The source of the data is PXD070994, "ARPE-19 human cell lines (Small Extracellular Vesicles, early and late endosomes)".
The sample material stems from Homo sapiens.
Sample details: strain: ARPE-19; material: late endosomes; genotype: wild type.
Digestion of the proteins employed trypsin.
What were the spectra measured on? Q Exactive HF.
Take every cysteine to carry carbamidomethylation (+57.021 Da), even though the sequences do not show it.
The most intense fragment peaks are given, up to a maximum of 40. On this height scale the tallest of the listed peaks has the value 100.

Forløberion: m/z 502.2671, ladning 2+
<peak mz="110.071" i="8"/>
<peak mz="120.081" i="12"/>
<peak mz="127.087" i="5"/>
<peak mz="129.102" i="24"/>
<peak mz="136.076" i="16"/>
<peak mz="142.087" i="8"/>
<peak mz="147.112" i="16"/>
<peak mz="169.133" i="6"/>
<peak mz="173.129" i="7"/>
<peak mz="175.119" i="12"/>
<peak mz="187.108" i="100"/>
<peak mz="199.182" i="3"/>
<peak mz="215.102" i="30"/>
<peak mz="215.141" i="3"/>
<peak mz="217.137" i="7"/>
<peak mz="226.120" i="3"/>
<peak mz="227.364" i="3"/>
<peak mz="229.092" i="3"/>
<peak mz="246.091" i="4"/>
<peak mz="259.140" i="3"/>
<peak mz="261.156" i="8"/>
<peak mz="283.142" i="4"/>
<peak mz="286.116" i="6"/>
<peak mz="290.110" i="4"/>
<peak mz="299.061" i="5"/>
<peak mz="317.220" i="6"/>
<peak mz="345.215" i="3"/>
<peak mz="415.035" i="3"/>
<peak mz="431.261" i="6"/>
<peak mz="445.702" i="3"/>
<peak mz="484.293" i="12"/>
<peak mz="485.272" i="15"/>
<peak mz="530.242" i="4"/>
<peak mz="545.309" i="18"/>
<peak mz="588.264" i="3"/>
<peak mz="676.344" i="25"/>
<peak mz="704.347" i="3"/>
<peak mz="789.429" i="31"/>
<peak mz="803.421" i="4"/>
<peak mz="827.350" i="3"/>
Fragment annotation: y1-H2O 129.102, y1 147.112, a2 187.108, b2 215.102, internal NN 229.092, internal MN 246.091, internal NNG 286.116, y3 317.220, y4 431.261, y5 545.309, y6 676.344, y7 789.429
Candidate sequences:
  DVLMNNGLK (firm)
Modifications: none; Molecular formula: C42H74N12O14S; Intensity explained: 61%; Bonds covered: 6 of 8; Organism: Homo sapiens; Residues whose order the peaks leave open: D1-V2, G7-L8